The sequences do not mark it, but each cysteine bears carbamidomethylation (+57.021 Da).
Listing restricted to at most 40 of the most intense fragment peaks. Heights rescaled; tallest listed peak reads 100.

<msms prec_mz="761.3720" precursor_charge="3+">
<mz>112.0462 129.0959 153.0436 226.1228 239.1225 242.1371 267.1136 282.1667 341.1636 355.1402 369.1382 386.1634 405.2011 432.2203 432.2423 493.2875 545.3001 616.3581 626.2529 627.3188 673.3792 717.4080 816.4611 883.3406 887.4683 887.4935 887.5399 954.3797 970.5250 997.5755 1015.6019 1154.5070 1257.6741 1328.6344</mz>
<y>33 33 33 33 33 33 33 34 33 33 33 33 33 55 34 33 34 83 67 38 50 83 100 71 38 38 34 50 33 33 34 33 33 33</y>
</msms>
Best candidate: (-17.03)-QEQQEQEAAELQAVTAIAEGR
Chance of being right: 90%
Alternatives: none
PTMs: cyclisation to pyroglutamate on the N-terminus
Elemental formula: C94H152N28O38
Monoisotopic mass: 2281.0822 Da
Cleavages seen: 9 of 20
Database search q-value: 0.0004
Organism: Escherichia coli
Order not shown by the fragments: Q1-Q3, Q4-E5, Q6-E7, E10-Q12, V14-A16, A18-R21
Explained peaks:
m/z 369.14: b3
m/z 386.16: internal-EQQ
m/z 432.22: y4
m/z 545.30: y5
m/z 626.25: b5
m/z 816.46: y8
m/z 883.34: b7
m/z 887.49: y9
m/z 954.38: b8
m/z 1257.67: y12

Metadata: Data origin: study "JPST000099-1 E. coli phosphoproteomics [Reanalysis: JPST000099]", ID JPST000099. The biological material was derived from Escherichia coli. The digesting enzyme was trypsin. Mass spectrometer: TripleTOF 5600.